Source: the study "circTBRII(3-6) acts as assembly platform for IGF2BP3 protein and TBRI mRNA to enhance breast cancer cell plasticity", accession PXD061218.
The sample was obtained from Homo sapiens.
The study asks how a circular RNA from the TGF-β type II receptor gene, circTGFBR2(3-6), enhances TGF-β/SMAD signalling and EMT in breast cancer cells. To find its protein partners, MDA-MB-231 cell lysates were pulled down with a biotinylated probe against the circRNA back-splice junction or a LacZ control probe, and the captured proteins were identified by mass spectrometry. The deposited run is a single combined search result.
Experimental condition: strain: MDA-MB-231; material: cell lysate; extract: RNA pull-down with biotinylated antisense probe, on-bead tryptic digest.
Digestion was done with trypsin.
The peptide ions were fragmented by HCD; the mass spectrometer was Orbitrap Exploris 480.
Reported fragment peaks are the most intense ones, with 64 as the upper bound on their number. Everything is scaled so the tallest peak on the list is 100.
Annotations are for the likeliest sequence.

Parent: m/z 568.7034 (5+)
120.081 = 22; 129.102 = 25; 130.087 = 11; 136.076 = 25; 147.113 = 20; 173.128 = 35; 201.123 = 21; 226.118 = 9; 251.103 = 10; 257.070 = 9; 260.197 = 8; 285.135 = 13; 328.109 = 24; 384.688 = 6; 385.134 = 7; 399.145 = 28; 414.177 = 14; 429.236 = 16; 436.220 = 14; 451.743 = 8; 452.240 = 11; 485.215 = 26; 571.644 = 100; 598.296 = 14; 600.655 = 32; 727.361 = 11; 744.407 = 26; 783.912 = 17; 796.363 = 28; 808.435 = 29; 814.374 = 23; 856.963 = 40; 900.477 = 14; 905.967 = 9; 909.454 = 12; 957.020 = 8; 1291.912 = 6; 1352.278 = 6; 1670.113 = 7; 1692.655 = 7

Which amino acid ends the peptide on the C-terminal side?
Residue: lysine (K).

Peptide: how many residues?
It contains 24 residues.

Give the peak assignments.
- y1, 147.113
- y2, 260.197
- y12++, 744.407
- y13++, 808.435
- y14++, 856.963
- y14+++, 571.644
- y15++, 900.477
- y15+++, 600.655
- y16++, 957.020
- b2, 285.135
- b3, 414.177
- b4, 485.215
- b5, 598.296
- b7, 814.374
- y1-H2O, 129.102
- y1-NH3, 130.087
- b7-H2O, 796.363
- b8-H2O, 909.454
- int(SI-CO), 173.128
- int(SI), 201.123
- int(PQ), 226.118
- Imm-F, 120.081

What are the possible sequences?
FHEALESILSPQETLKERDENLLK
Chance of being right: 99%
Lower-ranked matches: none in contention